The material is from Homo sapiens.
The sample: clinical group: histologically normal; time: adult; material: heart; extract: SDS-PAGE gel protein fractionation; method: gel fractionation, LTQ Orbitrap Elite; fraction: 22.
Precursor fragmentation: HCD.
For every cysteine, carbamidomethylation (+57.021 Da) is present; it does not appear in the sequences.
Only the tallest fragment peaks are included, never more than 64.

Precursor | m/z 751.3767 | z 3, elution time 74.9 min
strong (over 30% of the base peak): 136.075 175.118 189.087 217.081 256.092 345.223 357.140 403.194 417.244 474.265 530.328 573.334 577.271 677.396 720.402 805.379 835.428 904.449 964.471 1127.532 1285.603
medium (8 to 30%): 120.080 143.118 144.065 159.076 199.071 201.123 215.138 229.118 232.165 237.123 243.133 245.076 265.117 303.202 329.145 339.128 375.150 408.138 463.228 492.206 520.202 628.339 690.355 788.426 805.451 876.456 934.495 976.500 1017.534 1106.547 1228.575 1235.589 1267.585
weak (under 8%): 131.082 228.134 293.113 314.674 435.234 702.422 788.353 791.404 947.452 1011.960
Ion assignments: 175.118 = y1 | 345.223 = y3 | 474.265 = y4 | 573.334 = y5 | 720.402 = y6 | 835.428 = y7 | 964.471 = y8 | 1127.532 = y9 | 1228.575 = y10 | 1285.603 = y11 | 947.452 = y8-NH3 | 1267.585 = y11-H2O | 375.150 = int(DTGT) | 408.138 = int(YED) | 120.080 = immonium F | 136.075 = immonium Y
Best candidate: (carb)-HISKNKDTGTYEDFVEGLR
Confidence in the match: high
Mods: carbamylation on the N-terminus; Chemical formula: C97H150N28O34; Mass error: +9.5 ppm; Share of listed intensity explained: 40%; Cleavages seen: 10 of 18; Protein: Myosin light chain 3 (MYL3, P08590); Neutral mass: 2251.108 Da; Stretches of unproven order: H1-T8, G17-L18